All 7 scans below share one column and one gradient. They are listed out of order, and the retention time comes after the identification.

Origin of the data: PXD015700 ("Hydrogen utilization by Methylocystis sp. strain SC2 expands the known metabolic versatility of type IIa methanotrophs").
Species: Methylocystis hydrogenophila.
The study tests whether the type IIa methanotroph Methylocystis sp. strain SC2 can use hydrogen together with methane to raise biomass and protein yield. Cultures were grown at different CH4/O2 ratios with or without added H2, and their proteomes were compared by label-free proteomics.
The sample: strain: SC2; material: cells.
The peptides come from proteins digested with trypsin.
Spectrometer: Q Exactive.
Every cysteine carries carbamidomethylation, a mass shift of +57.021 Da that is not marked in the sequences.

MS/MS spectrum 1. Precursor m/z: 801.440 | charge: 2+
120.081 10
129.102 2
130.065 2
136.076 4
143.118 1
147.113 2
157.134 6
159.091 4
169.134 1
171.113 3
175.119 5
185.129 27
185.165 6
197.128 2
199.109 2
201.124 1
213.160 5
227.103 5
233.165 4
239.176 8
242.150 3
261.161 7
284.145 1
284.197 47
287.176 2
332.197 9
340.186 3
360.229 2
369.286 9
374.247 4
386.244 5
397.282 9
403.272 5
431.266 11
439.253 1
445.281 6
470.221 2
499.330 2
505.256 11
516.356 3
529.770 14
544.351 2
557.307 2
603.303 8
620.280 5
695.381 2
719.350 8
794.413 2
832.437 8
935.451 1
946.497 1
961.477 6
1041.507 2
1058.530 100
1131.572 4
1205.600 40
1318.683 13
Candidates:
  LAVIFPEIVDMQAR - high, 99%
Matched peaks:
m/z 175.119: y1
m/z 505.256: y4
m/z 620.280: y5
m/z 719.350: y6
m/z 832.437: y7
m/z 961.477: y8
m/z 1058.530: y9
m/z 529.770: y9^2+
m/z 1205.600: y10
m/z 603.303: y10^2+
m/z 1318.683: y11
m/z 185.129: b2
m/z 284.197: b3
m/z 397.282: b4
m/z 544.351: b5
m/z 1041.507: y9-17
m/z 157.134: a2
m/z 369.286: a4
m/z 516.356: a5
m/z 143.118: internal-AV-28
m/z 171.113: internal-AV
m/z 185.165: internal-VI-28
m/z 199.109: internal-PE-28
m/z 213.160: internal-VI
m/z 227.103: internal-PE
m/z 233.165: internal-IF-28
m/z 261.161: internal-IF
m/z 340.186: internal-PEI
m/z 360.229: internal-VIF
m/z 431.266: internal-AVIF
m/z 439.253: internal-PEIV
m/z 120.081: imm(F)
tR = 107.0 min

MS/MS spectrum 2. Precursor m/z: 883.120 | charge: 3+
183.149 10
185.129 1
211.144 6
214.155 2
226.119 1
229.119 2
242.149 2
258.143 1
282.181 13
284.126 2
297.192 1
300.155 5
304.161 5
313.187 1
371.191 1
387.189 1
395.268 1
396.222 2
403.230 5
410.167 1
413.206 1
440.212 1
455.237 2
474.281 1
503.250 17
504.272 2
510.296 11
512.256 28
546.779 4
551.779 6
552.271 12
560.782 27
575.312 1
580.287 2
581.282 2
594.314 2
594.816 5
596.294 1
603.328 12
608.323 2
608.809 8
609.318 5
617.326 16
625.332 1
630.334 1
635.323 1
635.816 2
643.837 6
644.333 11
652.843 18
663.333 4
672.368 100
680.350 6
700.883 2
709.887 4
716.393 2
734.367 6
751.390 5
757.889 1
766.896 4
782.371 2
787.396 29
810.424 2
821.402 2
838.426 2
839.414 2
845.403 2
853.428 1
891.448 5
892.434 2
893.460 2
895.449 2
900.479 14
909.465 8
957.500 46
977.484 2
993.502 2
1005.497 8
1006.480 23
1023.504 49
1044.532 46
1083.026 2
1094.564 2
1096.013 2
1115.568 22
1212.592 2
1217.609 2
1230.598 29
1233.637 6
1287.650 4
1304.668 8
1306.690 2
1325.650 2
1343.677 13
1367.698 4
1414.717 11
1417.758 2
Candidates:
  QLAMHVASANPLALDASGLDPATVER - high, 99%
Matched peaks:
m/z 304.161: y2
m/z 403.230: y3
m/z 504.272: y4
m/z 575.312: y5
m/z 672.368: y6
m/z 787.396: y7
m/z 900.479: y8
m/z 957.500: y9
m/z 1044.532: y10
m/z 1115.568: y11
m/z 1230.598: y12
m/z 1343.677: y13
m/z 1414.717: y14
m/z 242.149: b2
m/z 313.187: b3
m/z 581.282: b5
m/z 680.350: b6
m/z 751.390: b7
m/z 838.426: b8
m/z 909.465: b9
m/z 455.237: b9^2+
m/z 1023.504: b10
m/z 512.256: b10^2+
m/z 560.782: b11^2+
m/z 1233.637: b12
m/z 617.326: b12^2+
m/z 1304.668: b13
m/z 652.843: b13^2+
m/z 1417.758: b14
m/z 766.896: b15^2+
m/z 1212.592: y12-18
m/z 663.333: b6-17
m/z 734.367: b7-17
m/z 821.402: b8-17
m/z 891.448: b9-18
m/z 892.434: b9-17
m/z 1005.497: b10-18
m/z 1006.480: b10-17
m/z 503.250: b10-18^2+
m/z 551.779: b11-18^2+
m/z 552.271: b11-17^2+
m/z 608.323: b12-18^2+
m/z 608.809: b12-17^2+
m/z 1287.650: b13-17
m/z 643.837: b13-18^2+
m/z 644.333: b13-17^2+
m/z 757.889: b15-18^2+
m/z 214.155: a2
m/z 810.424: a8
m/z 183.149: internal-PL-28
m/z 185.129: internal-LA
m/z 211.144: internal-PL
m/z 229.119: internal-LD
m/z 258.143: internal-VAS
m/z 282.181: internal-PLA
m/z 284.126: internal-DPA
m/z 300.155: internal-ALD
m/z 371.191: internal-ALDA
m/z 387.189: internal-LDAS
m/z 395.268: internal-PLAL
m/z 396.222: internal-ANPL
m/z 510.296: internal-PLALD
tR = 86.4 min

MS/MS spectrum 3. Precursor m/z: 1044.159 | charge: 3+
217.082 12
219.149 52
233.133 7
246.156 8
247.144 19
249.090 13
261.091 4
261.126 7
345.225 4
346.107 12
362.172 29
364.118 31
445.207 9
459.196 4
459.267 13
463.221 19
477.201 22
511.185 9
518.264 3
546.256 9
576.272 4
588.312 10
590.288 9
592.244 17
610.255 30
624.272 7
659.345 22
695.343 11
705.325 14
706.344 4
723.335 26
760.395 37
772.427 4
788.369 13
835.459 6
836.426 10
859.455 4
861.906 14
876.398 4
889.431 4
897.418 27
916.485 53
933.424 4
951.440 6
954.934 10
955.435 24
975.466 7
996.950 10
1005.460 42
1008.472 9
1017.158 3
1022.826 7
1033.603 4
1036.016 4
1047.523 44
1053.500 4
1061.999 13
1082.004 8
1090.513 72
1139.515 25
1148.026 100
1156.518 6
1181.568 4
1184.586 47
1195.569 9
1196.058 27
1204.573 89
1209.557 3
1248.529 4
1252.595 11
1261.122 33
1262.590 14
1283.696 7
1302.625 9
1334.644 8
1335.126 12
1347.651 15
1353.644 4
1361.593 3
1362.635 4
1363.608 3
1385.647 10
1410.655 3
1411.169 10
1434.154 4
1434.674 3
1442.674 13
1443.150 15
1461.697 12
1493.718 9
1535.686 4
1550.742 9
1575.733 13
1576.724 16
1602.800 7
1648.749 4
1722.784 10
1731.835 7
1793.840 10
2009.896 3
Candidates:
  FVDTM(ox)IIDGLTDAFNNYHMGVTAENVAR - high, 99%
Matched peaks:
m/z 246.156: y2
m/z 345.225: y3
m/z 459.267: y4
m/z 588.312: y5
m/z 659.345: y6
m/z 760.395: y7
m/z 859.455: y8
m/z 916.485: y9
m/z 1047.523: y10
m/z 1184.586: y11
m/z 1347.651: y12
m/z 1461.697: y13
m/z 1575.733: y14
m/z 788.369: y14^2+
m/z 1722.784: y15
m/z 861.906: y15^2+
m/z 1793.840: y16
m/z 897.418: y16^2+
m/z 954.934: y17^2+
m/z 2009.896: y18
m/z 1005.460: y18^2+
m/z 1061.999: y19^2+
m/z 1090.513: y20^2+
m/z 1148.026: y21^2+
m/z 1204.573: y22^2+
m/z 1261.122: y23^2+
m/z 1334.644: y24^2+
m/z 1442.674: y26^2+
m/z 247.144: b2
m/z 362.172: b3
m/z 463.221: b4
m/z 610.255: b5
m/z 723.335: b6
m/z 836.426: b7
m/z 951.440: b8
m/z 1008.472: b9
m/z 1443.150: b26^2+
m/z 996.950: y18-17^2+
m/z 1053.500: y19-17^2+
m/z 1082.004: y20-17^2+
m/z 1139.515: y21-17^2+
m/z 1195.569: y22-18^2+
m/z 1196.058: y22-17^2+
m/z 1252.595: y23-17^2+
m/z 1302.625: y24-64^2+
m/z 445.207: b4-18
m/z 546.256: b5-64
m/z 592.244: b5-18
m/z 705.325: b6-18
m/z 772.427: b7-64
m/z 933.424: b8-18
m/z 1434.154: b26-18^2+
m/z 219.149: a2
m/z 695.343: a6
m/z 1022.826: parent-64^3+
m/z 217.082: internal-DT
m/z 233.133: internal-M(ox)I-28
m/z 249.090: internal-TM(ox)
m/z 261.126: internal-M(ox)I
m/z 346.107: internal-DTM(ox)-18
m/z 364.118: internal-DTM(ox)
m/z 477.201: internal-DTM(ox)I
m/z 1576.724: y14 isotope
tR = 112.3 min

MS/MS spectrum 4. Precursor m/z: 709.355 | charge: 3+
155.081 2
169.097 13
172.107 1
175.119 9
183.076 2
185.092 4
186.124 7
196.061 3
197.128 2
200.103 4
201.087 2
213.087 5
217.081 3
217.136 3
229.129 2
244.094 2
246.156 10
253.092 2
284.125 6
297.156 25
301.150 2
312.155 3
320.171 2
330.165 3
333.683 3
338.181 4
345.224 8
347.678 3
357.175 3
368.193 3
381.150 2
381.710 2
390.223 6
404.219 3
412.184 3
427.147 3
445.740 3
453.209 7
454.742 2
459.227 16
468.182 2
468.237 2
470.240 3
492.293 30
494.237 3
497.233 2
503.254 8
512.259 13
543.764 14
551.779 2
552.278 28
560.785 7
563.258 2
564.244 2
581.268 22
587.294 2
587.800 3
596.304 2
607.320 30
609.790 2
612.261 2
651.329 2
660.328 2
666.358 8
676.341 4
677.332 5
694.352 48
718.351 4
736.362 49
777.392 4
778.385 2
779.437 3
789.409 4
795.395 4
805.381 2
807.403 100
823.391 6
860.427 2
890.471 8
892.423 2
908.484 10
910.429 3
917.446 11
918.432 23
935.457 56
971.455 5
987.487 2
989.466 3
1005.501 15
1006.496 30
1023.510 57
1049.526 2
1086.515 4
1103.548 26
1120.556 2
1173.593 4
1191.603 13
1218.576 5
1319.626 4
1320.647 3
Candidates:
  LSHDQLLTDPAQAEDFVAR - high, 99%
Matched peaks:
m/z 175.119: y1
m/z 246.156: y2
m/z 345.224: y3
m/z 492.293: y4
m/z 607.320: y5
m/z 736.362: y6
m/z 807.403: y7
m/z 935.457: y8
m/z 468.237: y8^2+
m/z 1006.496: y9
m/z 1103.548: y10
m/z 552.278: y10^2+
m/z 1218.576: y11
m/z 609.790: y11^2+
m/z 1319.626: y12
m/z 338.181: b3
m/z 453.209: b4
m/z 581.268: b5
m/z 694.352: b6
m/z 347.678: b6^2+
m/z 404.219: b7^2+
m/z 908.484: b8
m/z 454.742: b8^2+
m/z 1023.510: b9
m/z 512.259: b9^2+
m/z 1120.556: b10
m/z 560.785: b10^2+
m/z 1191.603: b11
m/z 596.304: b11^2+
m/z 660.328: b12^2+
m/z 229.129: y2-17
m/z 718.351: y6-18
m/z 917.446: y8-18
m/z 918.432: y8-17
m/z 459.227: y8-18^2+
m/z 989.466: y9-17
m/z 1086.515: y10-17
m/z 543.764: y10-17^2+
m/z 320.171: b3-18
m/z 563.258: b5-18
m/z 564.244: b5-17
m/z 676.341: b6-18
m/z 890.471: b8-18
m/z 445.740: b8-18^2+
m/z 1005.501: b9-18
m/z 503.254: b9-18^2+
m/z 551.779: b10-18^2+
m/z 1173.593: b11-18
m/z 587.294: b11-18^2+
m/z 651.329: b12-18^2+
m/z 666.358: a6
m/z 169.097: internal-PA
m/z 172.107: internal-AQ-28
m/z 183.076: internal-AE-18
m/z 185.092: internal-DP-28
m/z 200.103: internal-AQ
m/z 201.087: internal-AE
m/z 213.087: internal-DP
m/z 217.081: internal-TD
m/z 244.094: internal-DQ
m/z 253.092: internal-HD
m/z 284.125: internal-DPA
m/z 297.156: internal-PAQ
m/z 312.155: internal-LTD-18
m/z 330.165: internal-LTD
m/z 357.175: internal-DQL
m/z 368.193: internal-PAQA
m/z 381.150: internal-HDQ
m/z 412.184: internal-DPAQ
m/z 468.182: internal-SHDQ
m/z 494.237: internal-HDQL
m/z 497.233: internal-PAQAE
m/z 612.261: internal-PAQAED
tR = 72.1 min

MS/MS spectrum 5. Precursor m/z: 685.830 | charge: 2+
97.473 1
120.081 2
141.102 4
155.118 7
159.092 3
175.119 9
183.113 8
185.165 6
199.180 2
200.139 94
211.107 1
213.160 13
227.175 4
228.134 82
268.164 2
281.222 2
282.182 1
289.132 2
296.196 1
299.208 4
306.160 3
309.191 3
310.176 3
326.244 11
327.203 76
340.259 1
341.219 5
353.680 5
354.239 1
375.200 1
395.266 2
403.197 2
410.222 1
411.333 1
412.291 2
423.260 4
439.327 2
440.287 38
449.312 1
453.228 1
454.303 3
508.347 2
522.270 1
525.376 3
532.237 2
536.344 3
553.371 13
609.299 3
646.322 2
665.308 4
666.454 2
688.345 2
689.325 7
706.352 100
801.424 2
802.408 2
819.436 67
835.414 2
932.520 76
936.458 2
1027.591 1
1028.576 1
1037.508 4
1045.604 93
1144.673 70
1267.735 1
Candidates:
  WFTTGLPDFMR - high, 99%
Matched peaks:
m/z 175.119: y1
m/z 306.160: y2
m/z 453.228: y3
m/z 665.308: y5
m/z 835.414: y7
m/z 936.458: y8
m/z 1037.508: y9
m/z 706.352: b6
m/z 289.132: y2-17
m/z 688.345: b6-18
m/z 120.081: imm(F)
m/z 159.092: imm(W)
Probably mixed in: NIVLIIPSFAER (2+), giving b2 228.134, b3 327.203, y3 375.200, b4 440.287, y4 522.270, b5 553.371, y5 609.299, b6 666.454, y7 819.436, y8 932.520, y9 1045.604, y10 1144.673
tR = 102.6 min

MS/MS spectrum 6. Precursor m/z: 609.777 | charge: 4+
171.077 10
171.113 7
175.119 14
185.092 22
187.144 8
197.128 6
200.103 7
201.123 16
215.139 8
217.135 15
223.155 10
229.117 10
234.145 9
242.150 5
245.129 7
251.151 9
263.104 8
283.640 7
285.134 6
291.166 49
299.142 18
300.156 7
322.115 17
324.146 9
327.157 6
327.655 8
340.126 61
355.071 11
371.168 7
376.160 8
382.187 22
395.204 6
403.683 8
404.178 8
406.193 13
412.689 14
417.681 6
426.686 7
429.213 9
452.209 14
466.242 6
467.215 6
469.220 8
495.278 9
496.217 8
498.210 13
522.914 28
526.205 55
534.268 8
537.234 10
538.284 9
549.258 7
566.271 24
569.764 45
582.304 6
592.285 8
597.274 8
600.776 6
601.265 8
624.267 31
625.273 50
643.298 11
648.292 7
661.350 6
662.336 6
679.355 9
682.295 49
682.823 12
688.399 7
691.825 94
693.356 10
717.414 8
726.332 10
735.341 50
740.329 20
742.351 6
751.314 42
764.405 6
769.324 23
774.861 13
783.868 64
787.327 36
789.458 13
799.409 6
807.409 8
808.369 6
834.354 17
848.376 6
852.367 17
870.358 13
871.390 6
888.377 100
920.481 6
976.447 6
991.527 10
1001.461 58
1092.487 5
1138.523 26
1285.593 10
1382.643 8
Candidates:
  DSHWVGSTPSPFHITYSMDGSK - high, 99%
Matched peaks:
m/z 234.145: y2
m/z 291.166: y3
m/z 406.193: y4
m/z 537.234: y5
m/z 624.267: y6
m/z 787.327: y7
m/z 888.377: y8
m/z 1001.461: y9
m/z 1138.523: y10
m/z 569.764: y10^2+
m/z 1285.593: y11
m/z 643.298: y11^2+
m/z 1382.643: y12
m/z 691.825: y12^2+
m/z 735.341: y13^2+
m/z 783.868: y14^2+
m/z 522.914: y14^3+
m/z 340.126: b3
m/z 526.205: b4
m/z 625.273: b5
m/z 682.295: b6
m/z 769.324: b7
m/z 774.861: b14^2+
m/z 682.823: y12-18^2+
m/z 726.332: y13-18^2+
m/z 322.115: b3-18
m/z 751.314: b7-18
m/z 376.160: b7-18^2+
m/z 852.367: b8-18
m/z 426.686: b8-18^2+
m/z 498.210: a4
m/z 185.092: internal-PS
m/z 187.144: internal-IT-28
m/z 197.128: internal-IT-18
m/z 215.139: internal-IT
m/z 217.135: internal-PF-28
m/z 223.155: internal-HI-28
m/z 245.129: internal-PF
m/z 251.151: internal-HI
m/z 285.134: internal-FH
m/z 324.146: internal-HW
m/z 382.187: internal-PFH
m/z 429.213: internal-PSPF
m/z 469.220: internal-SPFH
m/z 566.271: internal-PSPFH
m/z 679.355: internal-PSPFHI
tR = 74.1 min

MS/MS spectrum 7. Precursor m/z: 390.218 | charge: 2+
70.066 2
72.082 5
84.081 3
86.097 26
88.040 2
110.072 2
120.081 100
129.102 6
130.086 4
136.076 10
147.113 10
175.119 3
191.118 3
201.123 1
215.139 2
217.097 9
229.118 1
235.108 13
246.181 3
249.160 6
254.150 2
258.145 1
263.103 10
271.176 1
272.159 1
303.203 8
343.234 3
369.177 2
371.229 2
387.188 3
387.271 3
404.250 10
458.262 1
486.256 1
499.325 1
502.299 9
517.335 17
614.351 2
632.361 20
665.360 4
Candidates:
  FDLTGVK - high, 99%
Matched peaks:
m/z 147.113: y1
m/z 246.181: y2
m/z 303.203: y3
m/z 404.250: y4
m/z 517.335: y5
m/z 632.361: y6
m/z 263.103: b2
m/z 129.102: y1-18
m/z 130.086: y1-17
m/z 499.325: y5-18
m/z 614.351: y6-18
m/z 235.108: a2
m/z 201.123: internal-DL-28
m/z 215.139: internal-LT
m/z 229.118: internal-DL
m/z 254.150: internal-LTG-18
m/z 258.145: internal-TGV
m/z 272.159: internal-LTG
m/z 371.229: internal-LTGV
m/z 387.188: internal-DLTG
m/z 72.082: imm(V)
m/z 84.081: imm(K-17)
m/z 86.097: imm(L/I)
m/z 88.040: imm(D)
m/z 120.081: imm(F)
tR = 50.1 min